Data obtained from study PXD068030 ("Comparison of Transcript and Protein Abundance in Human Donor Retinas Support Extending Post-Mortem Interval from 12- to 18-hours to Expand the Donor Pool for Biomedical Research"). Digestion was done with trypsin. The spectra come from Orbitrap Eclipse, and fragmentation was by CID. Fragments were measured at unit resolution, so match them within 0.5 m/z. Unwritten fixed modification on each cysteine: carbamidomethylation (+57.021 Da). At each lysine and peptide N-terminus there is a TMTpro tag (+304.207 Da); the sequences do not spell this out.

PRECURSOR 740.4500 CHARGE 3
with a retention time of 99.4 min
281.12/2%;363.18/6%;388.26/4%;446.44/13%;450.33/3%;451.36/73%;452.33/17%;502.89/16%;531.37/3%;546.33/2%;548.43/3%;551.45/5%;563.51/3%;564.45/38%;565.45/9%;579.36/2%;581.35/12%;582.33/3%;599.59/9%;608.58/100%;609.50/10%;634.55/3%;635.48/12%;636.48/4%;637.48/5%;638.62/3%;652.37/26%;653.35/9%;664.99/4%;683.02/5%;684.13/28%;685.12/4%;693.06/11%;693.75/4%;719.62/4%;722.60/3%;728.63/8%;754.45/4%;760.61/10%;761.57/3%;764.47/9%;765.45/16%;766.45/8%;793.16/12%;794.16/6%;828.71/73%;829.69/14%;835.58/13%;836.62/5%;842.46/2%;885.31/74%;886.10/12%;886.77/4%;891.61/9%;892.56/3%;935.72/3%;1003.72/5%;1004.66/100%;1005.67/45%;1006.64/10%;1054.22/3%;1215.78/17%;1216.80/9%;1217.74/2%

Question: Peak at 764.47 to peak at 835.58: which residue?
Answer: The match is alanine (A): gap 71.11, residue mass 71.04.

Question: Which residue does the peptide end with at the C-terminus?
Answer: The residue is lysine (K).

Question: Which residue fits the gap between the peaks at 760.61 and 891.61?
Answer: Observed difference: 131.00. Matching residue: methionine (M). Residue mass: 131.04.

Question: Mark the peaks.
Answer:
  451.36 y1 +K
  564.45 y2 +L
  635.48 y3 +A
  764.47 y4 +E
  835.58 y5 +A
  1215.78 y9
  608.58 y9++
  664.99 y10++ +L
  531.37 b2 +LL
  760.61 b4 +TQ
  891.61 b5 +M
  446.44 b5++
  1004.66 b6 +L
  693.06 b10++
  728.63 b11++ +A
  793.16 b12++ +E
  828.71 b13++ +A
  885.31 b14++ +L
  634.55 b9-H2O++
  684.13 b10-H2O++
  719.62 b11-H2O++
  452.33 y1 isotope
  565.45 y2 isotope
  636.48 y3 isotope
  761.57 b4 isotope
  836.62 y5 isotope
  1005.67 b6 isotope
  1216.80 y9 isotope

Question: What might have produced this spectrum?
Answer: LLTQMLPPSVAEALK - 0.99

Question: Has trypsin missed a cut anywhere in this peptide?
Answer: None.

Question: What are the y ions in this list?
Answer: y1, y2, y3, y4, y5, y9 and y10.

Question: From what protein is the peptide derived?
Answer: Retinal guanylyl cyclase 1 (GUCY2D, Q02846), residues 852 to 866.

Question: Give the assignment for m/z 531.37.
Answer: At m/z 531.37: b2, corresponding to the first 2 residues (LL), charge 1+.